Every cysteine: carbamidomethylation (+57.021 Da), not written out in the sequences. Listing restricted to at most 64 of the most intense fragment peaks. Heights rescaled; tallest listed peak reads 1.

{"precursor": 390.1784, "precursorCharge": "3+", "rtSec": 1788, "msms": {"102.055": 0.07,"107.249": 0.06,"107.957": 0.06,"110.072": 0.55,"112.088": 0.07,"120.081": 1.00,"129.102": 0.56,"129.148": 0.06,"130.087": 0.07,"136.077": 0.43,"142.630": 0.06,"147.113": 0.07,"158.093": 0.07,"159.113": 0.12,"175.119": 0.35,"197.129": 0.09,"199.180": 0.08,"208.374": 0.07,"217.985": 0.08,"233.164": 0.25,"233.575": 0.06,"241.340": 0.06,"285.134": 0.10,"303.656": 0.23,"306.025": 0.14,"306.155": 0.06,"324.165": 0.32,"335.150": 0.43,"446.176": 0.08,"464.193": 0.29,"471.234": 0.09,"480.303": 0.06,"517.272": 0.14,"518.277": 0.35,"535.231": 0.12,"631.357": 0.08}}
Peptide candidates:
* SVHFYAECR, probability 99%
Mods: only the fixed ones | Elemental formula: C51H73N15O15S | Intensity explained: 61% | Protein match: Protein phosphatase 1 regulatory subunit 21 (PPP1R21, Q6ZMI0) | Protein positions: 689-697 | Taxon: Homo sapiens | Neutral mass: 1167.513 Da
Peak assignments:
120.081: Imm-F
110.072: Imm-H
335.150: y2
136.077: Imm-Y
175.119: y1
324.165: b3
464.193: y3
535.231: y4
159.113: a2
285.134: int HF
471.234: b4
446.176: y3-H2O
112.088: Imm-R-NH3
102.055: Imm-E
158.093: y1-NH3
306.155: b3-H2O

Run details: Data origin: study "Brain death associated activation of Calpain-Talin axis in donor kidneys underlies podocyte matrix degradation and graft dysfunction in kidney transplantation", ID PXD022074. In terms of species, the sample is from Homo sapiens. Experimental condition: run type: fraction series; material: kidney cortex biopsy, pooled; fraction: gel slice 08. Enzyme used for proteolysis: trypsin. The mass spectrometer was Q Exactive HF.